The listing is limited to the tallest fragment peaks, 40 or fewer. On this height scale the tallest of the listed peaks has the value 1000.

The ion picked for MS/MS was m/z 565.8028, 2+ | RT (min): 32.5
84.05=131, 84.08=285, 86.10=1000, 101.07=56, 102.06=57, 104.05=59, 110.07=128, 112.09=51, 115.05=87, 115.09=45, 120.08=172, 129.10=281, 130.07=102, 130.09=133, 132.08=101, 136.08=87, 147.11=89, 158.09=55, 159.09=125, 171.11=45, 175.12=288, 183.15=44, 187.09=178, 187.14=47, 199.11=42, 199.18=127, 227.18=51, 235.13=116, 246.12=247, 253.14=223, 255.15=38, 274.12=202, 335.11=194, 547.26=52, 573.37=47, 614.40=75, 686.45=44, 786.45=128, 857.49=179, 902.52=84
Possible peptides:
* SWAGDALAALR - strong, 90%
Theoretical neutral mass: 1129.5880 Da; Explained intensity: 43%; Bonds covered: 4 of 10; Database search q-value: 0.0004; Protein match: Uncharacterized protein (NITMOv2_1932, A0A0K2GBK6); Neutral mass: 1129.591 Da
What each peak is:
* 175.12 = y1
* 614.40 = y6
* 786.45 = y8
* 857.49 = y9
* 274.12 = b2
* 158.09 = y1-NH3
* 246.12 = a2
* 86.10 = L/I immonium
* 112.09 = R-NH3 immonium
* 159.09 = W immonium

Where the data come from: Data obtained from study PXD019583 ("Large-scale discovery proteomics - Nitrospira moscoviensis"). Origin (species): Nitrospira moscoviensis. The digesting enzyme was trypsin. MS used: Q Exactive.